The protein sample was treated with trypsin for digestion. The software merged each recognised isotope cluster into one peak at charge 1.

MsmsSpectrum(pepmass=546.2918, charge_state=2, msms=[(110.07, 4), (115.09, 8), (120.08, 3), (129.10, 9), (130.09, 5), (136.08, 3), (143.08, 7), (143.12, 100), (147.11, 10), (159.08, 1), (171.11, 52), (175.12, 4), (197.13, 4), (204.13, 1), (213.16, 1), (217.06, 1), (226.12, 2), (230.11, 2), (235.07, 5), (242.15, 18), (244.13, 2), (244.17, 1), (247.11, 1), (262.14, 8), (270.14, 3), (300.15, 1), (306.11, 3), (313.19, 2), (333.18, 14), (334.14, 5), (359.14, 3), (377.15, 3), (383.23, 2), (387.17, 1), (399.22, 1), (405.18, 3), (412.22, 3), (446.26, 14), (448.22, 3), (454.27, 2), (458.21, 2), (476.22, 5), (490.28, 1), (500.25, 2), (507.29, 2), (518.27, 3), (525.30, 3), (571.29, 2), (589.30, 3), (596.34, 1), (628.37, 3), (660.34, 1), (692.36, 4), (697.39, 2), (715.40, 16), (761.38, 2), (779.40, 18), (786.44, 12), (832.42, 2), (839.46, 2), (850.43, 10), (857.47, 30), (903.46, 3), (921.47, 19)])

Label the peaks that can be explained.
a2 at 143.12, b2 at 171.11, y9-CH4SO at 857.47, y9 at 921.47, y7 at 779.40, b3 at 242.15, y7-CH4SO at 715.40, y4 at 446.26, y3 at 333.18, y8-CH4SO at 786.44, y8 at 850.43, y1 at 147.11, y1-H2O at 129.10, y2 at 262.14, internal AA-CO at 115.09, internal AA at 143.08, internal SM[+15.9949]V at 334.14, internal SM[+15.9949] at 235.07, y1-NH3 at 130.09, y6 at 692.36, internal ASM[+15.9949]V at 405.18, internal ASM[+15.9949] at 306.11, y9-H2O at 903.46, y6-CH4SO at 628.37, internal AASM[+15.9949] at 377.15, y8-H2O at 832.42, y2-H2O at 244.13, internal AAS at 230.11, b4 at 313.19, y7-H2O at 761.38, internal VLAD at 399.22, internal M[+15.9949]V at 247.11, internal VL at 213.16, internal AS at 159.08, internal SM[+15.9949]-H2O at 217.06, internal LAD at 300.15

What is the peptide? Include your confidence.
AVAASM[+15.9949]VLADK (confidence 99%)

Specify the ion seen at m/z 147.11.
m/z 147.11 is labelled y1, which refers to the last residue (K), charge 1+.

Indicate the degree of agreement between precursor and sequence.
The mass error is -0.2 ppm, as the calculated m/z is 546.2919.

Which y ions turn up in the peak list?
y1, y2, y3, y4, y6, y7, y8 and y9.

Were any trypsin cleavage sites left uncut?
None were missed.